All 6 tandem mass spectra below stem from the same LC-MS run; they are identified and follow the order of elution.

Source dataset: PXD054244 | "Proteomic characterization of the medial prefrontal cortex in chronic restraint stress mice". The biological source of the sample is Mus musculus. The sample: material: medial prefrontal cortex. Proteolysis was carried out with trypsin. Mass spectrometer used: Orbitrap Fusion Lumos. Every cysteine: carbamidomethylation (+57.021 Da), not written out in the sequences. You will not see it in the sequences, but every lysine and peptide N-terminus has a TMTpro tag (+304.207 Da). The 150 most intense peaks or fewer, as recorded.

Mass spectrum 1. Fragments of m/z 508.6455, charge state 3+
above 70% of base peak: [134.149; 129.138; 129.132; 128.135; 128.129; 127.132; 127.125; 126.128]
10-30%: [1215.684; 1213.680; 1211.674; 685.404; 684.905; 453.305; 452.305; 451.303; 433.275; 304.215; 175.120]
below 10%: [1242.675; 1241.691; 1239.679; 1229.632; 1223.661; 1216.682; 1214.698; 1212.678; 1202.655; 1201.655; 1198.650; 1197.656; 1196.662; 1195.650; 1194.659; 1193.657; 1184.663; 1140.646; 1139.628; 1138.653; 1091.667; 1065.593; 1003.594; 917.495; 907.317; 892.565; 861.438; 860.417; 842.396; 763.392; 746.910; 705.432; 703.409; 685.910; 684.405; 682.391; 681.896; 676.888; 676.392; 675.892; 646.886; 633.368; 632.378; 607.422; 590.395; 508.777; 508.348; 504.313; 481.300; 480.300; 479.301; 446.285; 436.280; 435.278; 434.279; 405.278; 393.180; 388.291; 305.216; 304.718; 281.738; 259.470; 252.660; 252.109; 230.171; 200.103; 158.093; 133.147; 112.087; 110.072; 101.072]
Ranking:
- QAQAVDKR [0.99]
Ions assigned:
175.12,y1
607.42,y2
304.22,y2++
892.57,y5
1091.67,y7
433.28,b1
504.31,b2
632.38,b3
703.41,b4
917.50,b6
158.09,y1-NH3
590.40,y2-NH3
705.43,y3-NH3
1003.59,y6-NH3
405.28,a1
101.07,Imm-Q
112.09,Imm-R-NH3
305.22,cleaved tag
126.13,tag reporter
127.13,tag reporter
127.13,tag reporter
128.13,tag reporter
128.14,tag reporter
129.13,tag reporter
129.14,tag reporter
133.15,tag reporter
134.15,tag reporter
304.72,y2++ isotope
434.28,b1 isotope

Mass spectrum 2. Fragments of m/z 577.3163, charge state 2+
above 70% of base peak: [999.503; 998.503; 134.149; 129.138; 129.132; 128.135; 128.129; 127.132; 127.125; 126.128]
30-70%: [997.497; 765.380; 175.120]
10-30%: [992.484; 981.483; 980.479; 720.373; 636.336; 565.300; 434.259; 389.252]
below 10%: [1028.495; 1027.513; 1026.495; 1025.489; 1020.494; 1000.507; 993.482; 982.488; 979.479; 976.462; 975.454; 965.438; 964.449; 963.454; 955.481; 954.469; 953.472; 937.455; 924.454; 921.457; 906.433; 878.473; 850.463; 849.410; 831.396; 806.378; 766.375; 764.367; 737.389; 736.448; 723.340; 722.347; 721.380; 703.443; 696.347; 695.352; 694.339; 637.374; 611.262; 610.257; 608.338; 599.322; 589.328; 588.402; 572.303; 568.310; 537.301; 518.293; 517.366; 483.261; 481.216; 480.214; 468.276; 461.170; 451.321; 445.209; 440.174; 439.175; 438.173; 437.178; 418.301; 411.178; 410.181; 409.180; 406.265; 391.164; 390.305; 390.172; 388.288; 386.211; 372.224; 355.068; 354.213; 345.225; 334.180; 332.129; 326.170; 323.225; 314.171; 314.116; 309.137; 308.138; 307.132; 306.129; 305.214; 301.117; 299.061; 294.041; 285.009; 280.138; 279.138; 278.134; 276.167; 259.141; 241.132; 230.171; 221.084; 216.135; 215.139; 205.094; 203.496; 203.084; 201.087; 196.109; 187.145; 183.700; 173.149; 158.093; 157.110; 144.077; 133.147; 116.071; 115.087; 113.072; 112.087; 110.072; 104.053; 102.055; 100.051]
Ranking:
- EMAELTR [0.99]
Ions assigned:
175.12,y1
276.17,y2
389.25,y3
518.29,y4
589.33,y5
720.37,y6
434.26,b1
565.30,b2
636.34,b3
765.38,b4
878.47,b5
157.11,y1-H2O
158.09,y1-NH3
259.14,y2-NH3
372.22,y3-NH3
572.30,y5-NH3
406.27,a1
537.30,a2
608.34,a3
737.39,a4
850.46,a5
568.31,prec-H2O++
314.12,internal MAE-H2O
314.17,internal AEL
332.13,internal MAE
102.06,Imm-E
104.05,Imm-M
112.09,Imm-R-NH3
305.21,cleaved tag
126.13,tag reporter
127.13,tag reporter
127.13,tag reporter
128.13,tag reporter
128.14,tag reporter
129.13,tag reporter
129.14,tag reporter
133.15,tag reporter
134.15,tag reporter
721.38,y6 isotope

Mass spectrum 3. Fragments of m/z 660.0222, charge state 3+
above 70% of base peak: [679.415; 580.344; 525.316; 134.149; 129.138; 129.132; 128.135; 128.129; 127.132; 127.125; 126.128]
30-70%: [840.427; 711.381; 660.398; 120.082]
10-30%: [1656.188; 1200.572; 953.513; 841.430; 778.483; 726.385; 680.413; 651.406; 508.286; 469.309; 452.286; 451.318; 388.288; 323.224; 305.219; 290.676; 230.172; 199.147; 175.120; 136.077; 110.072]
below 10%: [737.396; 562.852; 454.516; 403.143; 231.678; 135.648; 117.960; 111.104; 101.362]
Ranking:
- FQVVSCIEGEPGPVR [0.99]
Ions assigned:
175.12,y1
525.32,y5
711.38,y7
840.43,y8
953.51,y9
1200.57,y11
452.29,b1
580.34,b2
679.42,b3
778.48,b4
508.29,y5-NH3
199.15,internal VV
120.08,Imm-F
305.22,cleaved tag
126.13,tag reporter
127.13,tag reporter
127.13,tag reporter
128.13,tag reporter
128.14,tag reporter
129.13,tag reporter
129.14,tag reporter
134.15,tag reporter
680.41,b3 isotope
841.43,y8 isotope

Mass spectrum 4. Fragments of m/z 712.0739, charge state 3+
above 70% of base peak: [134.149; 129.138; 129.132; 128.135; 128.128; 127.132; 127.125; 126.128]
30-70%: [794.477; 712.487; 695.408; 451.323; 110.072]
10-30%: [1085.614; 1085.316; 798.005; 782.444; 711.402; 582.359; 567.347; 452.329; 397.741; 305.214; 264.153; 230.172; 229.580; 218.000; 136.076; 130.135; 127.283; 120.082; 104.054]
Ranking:
- YVQVMGSGLLAEMK [0.90]
Ions assigned:
451.32,y1
582.36,y2
782.44,y4
567.35,b2
695.41,b3
794.48,b4
104.05,Imm-M
136.08,Imm-Y
305.21,cleaved tag
126.13,tag reporter
127.13,tag reporter
127.13,tag reporter
128.13,tag reporter
128.14,tag reporter
129.13,tag reporter
129.14,tag reporter
130.14,tag reporter
134.15,tag reporter
452.33,y1 isotope

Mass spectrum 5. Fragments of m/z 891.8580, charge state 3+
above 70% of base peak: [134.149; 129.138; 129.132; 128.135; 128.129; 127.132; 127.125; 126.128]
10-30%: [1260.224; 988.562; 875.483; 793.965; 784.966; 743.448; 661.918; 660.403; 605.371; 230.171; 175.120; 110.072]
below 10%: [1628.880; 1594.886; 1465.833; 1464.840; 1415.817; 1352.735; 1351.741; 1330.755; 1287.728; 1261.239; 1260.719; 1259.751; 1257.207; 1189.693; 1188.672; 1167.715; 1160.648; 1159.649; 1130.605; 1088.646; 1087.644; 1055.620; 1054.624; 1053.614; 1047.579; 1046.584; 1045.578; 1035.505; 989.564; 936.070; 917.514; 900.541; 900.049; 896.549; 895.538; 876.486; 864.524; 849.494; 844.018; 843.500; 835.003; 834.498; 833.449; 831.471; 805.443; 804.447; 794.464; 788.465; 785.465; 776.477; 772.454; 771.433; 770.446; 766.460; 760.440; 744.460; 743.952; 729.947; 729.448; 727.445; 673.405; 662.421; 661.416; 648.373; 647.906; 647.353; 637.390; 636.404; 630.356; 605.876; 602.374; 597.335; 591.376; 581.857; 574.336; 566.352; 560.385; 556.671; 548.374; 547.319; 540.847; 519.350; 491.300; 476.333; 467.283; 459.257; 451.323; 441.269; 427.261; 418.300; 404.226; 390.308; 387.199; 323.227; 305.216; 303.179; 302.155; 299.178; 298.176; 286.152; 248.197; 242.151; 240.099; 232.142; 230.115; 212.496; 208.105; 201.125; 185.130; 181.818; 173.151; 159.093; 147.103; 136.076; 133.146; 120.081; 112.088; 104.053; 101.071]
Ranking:
- LTKEELYTVLAMVAVTQR [0.99]
Ions assigned:
175.12,y1
303.18,y2
404.23,y3
574.34,y5
673.41,y6
804.45,y7
875.48,y8
988.56,y9
1087.64,y10
1188.67,y11
1351.74,y12
1464.84,y13
418.30,b1
519.35,b2
476.33,b3++
540.85,b4++
605.37,b5++
661.92,b6++
743.45,b7++
793.97,b8++
843.50,b9++
900.05,b10++
286.15,y2-NH3
387.20,y3-NH3
784.97,b8-H2O++
834.50,b9-H2O++
390.31,a1
185.13,internal LA
201.13,internal TV
230.12,internal TQ
302.16,internal AMV
101.07,Imm-Q
104.05,Imm-M
112.09,Imm-R-NH3
136.08,Imm-Y
305.22,cleaved tag
126.13,tag reporter
127.13,tag reporter
127.13,tag reporter
128.13,tag reporter
128.14,tag reporter
129.13,tag reporter
129.14,tag reporter
133.15,tag reporter
134.15,tag reporter
605.88,b5++ isotope
662.42,b6++ isotope
743.95,b7++ isotope
744.46,b7++ 2nd isotope
785.47,b8-H2O++ isotope
794.46,b8++ isotope
835.00,b9-H2O++ isotope
876.49,y8 isotope
989.56,y9 isotope
1088.65,y10 isotope
1352.74,y12 isotope
1465.83,y13 isotope

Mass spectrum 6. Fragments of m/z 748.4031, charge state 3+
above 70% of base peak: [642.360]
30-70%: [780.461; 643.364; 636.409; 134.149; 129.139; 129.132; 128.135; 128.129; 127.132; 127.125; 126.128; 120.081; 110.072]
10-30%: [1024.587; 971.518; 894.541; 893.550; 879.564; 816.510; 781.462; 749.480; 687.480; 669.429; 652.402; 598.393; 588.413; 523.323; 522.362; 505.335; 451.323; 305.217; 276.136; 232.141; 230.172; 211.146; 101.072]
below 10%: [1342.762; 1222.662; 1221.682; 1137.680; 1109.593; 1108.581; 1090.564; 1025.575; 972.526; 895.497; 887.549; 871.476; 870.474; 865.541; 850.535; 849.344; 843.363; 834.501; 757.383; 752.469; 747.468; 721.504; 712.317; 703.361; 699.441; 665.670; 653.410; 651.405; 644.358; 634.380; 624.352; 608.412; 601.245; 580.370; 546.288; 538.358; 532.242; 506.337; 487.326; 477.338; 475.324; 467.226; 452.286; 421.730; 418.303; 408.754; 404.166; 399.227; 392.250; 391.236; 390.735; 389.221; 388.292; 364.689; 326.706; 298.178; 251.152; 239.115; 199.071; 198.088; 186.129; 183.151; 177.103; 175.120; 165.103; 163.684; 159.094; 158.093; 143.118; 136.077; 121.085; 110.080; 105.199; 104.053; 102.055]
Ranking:
- LEDDILVMDDQNSK [0.85]
Ions assigned:
451.32,y1
538.36,y2
652.40,y3
326.71,y3++
780.46,y4
390.74,y4++
895.50,y5
418.30,b1
644.36,b3-H2O
634.38,a3
101.07,Imm-Q
102.06,Imm-E
104.05,Imm-M
305.22,cleaved tag
126.13,tag reporter
127.13,tag reporter
127.13,tag reporter
128.13,tag reporter
128.14,tag reporter
129.13,tag reporter
129.14,tag reporter
134.15,tag reporter
391.24,y4++ isotope
653.41,y3 isotope
781.46,y4 isotope